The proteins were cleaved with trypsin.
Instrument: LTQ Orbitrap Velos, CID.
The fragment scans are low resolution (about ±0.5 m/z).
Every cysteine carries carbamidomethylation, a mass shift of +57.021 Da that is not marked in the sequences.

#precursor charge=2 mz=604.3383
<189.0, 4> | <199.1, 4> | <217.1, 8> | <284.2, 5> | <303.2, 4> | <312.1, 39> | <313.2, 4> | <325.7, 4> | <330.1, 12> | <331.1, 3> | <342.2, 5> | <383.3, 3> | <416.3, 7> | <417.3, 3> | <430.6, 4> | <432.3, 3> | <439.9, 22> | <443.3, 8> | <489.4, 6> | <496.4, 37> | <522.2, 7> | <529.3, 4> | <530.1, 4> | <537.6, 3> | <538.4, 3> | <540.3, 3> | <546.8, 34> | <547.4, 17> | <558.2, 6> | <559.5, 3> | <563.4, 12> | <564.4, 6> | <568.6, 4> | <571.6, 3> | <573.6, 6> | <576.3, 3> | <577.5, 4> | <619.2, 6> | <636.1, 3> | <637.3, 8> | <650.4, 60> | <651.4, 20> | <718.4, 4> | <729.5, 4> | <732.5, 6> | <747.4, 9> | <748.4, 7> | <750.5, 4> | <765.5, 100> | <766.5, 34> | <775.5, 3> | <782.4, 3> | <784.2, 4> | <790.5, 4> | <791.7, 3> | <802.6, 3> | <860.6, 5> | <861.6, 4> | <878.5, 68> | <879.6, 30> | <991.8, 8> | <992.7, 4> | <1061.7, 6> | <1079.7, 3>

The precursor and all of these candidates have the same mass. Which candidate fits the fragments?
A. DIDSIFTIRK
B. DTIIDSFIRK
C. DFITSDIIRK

It's B: DTIIDSFIRK. Ion types: b and y; matched: 5 for A, 17 for B and 6 for C.

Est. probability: 99%
Fragment matches:
303.2 y(2)
416.3 y(3)
563.4 y(4)
650.4 y(5)
765.5 y(6)
878.5 y(7)
439.9 y(7)(2+)
496.4 y(8)(2+)
546.8 y(9)(2+)
217.1 b(2)
330.1 b(3)
443.3 b(4)
558.2 b(5)
1061.7 b(9)
747.4 y(6)-18
860.6 y(7)-18
199.1 b(2)-18
312.1 b(3)-18
540.3 b(5)-18
189.0 a(2)
564.4 y(4)+i
651.4 y(5)+i
766.5 y(6)+i
879.6 y(7)+i